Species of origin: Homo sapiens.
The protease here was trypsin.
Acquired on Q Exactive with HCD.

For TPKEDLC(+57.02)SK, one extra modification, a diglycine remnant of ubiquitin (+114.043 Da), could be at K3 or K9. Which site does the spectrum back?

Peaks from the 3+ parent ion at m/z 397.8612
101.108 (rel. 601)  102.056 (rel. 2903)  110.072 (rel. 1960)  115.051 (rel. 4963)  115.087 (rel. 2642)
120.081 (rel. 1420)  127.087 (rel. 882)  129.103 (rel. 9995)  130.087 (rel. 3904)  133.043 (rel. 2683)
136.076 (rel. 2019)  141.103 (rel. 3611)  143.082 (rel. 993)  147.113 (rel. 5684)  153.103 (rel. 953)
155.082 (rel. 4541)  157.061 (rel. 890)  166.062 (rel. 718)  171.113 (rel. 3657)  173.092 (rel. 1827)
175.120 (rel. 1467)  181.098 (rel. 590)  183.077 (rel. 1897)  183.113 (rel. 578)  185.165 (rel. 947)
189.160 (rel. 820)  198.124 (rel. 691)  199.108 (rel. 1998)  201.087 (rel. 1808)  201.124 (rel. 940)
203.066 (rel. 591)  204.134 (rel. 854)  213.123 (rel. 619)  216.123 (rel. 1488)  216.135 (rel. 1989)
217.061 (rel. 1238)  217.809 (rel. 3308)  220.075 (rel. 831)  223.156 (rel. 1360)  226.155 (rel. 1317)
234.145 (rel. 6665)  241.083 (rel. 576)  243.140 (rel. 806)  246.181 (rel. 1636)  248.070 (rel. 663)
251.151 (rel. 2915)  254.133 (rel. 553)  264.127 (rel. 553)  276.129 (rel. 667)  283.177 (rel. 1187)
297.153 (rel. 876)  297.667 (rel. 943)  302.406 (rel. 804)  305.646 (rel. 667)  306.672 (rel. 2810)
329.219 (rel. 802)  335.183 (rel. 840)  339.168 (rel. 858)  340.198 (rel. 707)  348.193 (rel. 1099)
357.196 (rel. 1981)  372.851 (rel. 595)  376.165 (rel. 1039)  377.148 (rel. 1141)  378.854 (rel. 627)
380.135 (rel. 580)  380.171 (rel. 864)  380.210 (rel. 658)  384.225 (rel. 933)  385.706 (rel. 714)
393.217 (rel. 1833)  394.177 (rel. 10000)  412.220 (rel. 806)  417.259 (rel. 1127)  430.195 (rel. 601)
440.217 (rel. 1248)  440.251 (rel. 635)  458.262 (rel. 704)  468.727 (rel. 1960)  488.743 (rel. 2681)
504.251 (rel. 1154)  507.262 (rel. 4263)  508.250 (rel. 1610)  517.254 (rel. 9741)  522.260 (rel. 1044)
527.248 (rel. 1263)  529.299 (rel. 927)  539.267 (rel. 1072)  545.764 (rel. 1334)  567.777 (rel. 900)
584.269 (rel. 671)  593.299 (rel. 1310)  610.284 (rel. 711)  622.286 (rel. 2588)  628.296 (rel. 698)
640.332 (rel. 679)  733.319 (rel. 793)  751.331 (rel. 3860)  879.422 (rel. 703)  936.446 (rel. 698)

A fit to y_1 at 147.113, y_2 at 234.145 and y_3 at 394.177 is obtained with K3 and not with K9. The site is K3: TPK(+114.04)EDLC(+57.02)SK.

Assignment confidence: 99%
Ions assigned:
mz,ion
101.108,immonium K
102.056,immonium E
129.103,y_1-H2O
130.087,y_1-NH3
133.043,immonium C(cam)
147.113,y_1
171.113,a_2
181.098,b_2-H2O
199.108,b_2
216.135,y_2-H2O
234.145,y_2
254.133,y_4²⁺
376.165,y_6²⁺
377.148,y_3-NH3
394.177,y_3
507.262,y_4
545.764,y_8²⁺
584.269,int. PK(+114.04)ED
622.286,y_5
733.319,y_6-H2O
751.331,y_6